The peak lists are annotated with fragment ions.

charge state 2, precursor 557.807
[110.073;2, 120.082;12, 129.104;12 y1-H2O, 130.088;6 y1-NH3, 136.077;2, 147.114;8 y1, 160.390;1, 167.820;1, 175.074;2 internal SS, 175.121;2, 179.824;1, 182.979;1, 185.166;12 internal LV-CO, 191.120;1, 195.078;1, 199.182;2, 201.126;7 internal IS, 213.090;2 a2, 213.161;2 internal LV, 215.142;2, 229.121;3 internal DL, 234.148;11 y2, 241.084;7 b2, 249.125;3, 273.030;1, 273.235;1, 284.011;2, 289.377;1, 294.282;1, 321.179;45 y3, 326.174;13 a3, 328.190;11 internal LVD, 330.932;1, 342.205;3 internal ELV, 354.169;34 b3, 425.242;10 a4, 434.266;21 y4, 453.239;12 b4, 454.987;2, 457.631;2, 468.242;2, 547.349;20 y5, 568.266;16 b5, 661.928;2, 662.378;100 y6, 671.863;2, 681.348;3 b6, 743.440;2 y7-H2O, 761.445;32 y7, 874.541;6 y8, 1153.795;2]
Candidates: {"[Gln->pyro-Glu]-QELVDLISSK": "99%"}
Calculated mass: 1113.5918 Da | Explained intensity: 89% | Cleavages seen: 8 of 9 | Protein's organism: Homo sapiens | Precursor neutral mass: 1113.599 Da | Order not shown by the fragments: Q1-E2

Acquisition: The sample derives from Homo sapiens. Fragmentation mode: HCD.